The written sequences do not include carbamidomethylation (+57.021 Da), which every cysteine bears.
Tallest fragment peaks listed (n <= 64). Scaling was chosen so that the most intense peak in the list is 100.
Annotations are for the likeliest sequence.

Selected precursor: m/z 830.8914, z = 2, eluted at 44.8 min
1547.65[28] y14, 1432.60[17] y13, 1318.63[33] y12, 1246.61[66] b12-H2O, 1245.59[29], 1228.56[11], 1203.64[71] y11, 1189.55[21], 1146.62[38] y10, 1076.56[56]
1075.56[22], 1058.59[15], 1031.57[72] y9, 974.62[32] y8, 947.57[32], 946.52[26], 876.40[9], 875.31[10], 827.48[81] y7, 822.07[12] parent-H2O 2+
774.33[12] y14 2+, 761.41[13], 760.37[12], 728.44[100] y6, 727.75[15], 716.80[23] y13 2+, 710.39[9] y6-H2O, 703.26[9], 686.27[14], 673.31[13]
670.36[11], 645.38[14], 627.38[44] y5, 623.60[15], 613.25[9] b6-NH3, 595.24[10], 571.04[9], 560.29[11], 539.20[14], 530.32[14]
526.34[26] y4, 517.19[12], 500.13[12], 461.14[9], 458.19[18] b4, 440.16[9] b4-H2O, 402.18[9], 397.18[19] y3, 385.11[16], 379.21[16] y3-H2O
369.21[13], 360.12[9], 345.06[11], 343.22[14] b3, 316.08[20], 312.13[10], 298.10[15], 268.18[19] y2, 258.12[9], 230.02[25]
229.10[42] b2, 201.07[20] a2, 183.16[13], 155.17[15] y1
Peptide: IDNDGDGFVTTEELK(+8.01)
Probability: 0.99
Competing matches: none
Formula: C64[13C]6H109N15[15N]2O29
Error: -2.2 ppm
Share of listed intensity explained: 59%
Bond coverage: 14 of 14
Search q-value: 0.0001
Organism: Homo sapiens
Residues the ladder does not order: none

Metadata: The sample originates from Homo sapiens. The sample was digested using trypsin. Data were collected with HCD fragmentation on Orbitrap Ascend. Fragment tolerance: 0.5 m/z.